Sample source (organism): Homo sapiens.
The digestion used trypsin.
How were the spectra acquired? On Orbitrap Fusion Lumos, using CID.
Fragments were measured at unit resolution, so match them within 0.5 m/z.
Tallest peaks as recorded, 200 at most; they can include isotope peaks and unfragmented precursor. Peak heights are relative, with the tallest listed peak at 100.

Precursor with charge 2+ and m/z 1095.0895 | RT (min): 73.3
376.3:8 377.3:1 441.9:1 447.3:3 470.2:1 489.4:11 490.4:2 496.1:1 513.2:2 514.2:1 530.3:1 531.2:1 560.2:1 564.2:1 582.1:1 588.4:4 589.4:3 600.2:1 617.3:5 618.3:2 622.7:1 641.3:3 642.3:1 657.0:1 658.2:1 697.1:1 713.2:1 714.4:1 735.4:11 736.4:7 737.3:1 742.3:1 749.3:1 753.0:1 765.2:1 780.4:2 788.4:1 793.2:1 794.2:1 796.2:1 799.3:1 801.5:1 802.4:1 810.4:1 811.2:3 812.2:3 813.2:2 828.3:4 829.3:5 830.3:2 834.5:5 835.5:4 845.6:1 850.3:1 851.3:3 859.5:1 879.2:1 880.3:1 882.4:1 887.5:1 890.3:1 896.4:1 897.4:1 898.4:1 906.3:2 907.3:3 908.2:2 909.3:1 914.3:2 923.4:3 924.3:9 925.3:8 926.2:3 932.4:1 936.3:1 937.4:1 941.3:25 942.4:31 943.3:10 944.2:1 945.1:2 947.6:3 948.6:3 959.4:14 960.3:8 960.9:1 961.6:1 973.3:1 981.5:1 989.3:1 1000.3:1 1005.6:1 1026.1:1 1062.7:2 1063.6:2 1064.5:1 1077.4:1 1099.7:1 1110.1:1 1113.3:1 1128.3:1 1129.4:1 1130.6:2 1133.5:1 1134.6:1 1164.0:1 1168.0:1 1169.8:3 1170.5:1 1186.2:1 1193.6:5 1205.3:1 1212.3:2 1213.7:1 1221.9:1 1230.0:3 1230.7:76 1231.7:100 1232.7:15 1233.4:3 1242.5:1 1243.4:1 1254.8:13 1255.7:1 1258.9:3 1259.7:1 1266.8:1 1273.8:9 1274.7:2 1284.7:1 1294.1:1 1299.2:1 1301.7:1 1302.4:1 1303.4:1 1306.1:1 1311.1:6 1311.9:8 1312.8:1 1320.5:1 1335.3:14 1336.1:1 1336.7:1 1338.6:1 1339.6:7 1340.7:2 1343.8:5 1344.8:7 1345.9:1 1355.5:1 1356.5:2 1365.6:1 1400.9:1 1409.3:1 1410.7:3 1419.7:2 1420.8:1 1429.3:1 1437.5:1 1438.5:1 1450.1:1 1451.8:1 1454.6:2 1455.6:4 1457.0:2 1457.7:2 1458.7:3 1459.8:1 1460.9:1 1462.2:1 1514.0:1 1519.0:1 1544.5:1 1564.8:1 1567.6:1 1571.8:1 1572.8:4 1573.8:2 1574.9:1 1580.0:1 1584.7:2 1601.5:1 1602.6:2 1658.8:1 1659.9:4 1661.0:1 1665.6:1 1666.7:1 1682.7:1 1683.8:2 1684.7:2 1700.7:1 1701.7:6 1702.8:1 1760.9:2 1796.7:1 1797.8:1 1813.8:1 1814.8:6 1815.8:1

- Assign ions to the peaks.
    376.3 y1
  489.4 y2
  588.4 y3
  735.4 y4
  834.5 y5
  947.6 y6
  1062.7 y7
  1230.7 y9
  1343.8 y10
  959.4 b9
  828.3 b8-H2O
  829.3 b8-NH3
  941.3 b9-H2O
  942.4 b9-NH3
  377.3 y1 iso1
  490.4 y2 iso1
  830.3 b8-NH3 iso1
  943.3 b9-NH3 iso1
  960.3 b9 iso1

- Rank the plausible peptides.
  1. EGDQTSNNIPADIVFVLK(tmt) (99%)

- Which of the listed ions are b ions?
  b9.

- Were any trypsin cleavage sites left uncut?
  None were missed.

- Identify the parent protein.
  DnaJ homolog subfamily B member 1 (DNAJB1, P25685), residues 223 to 240.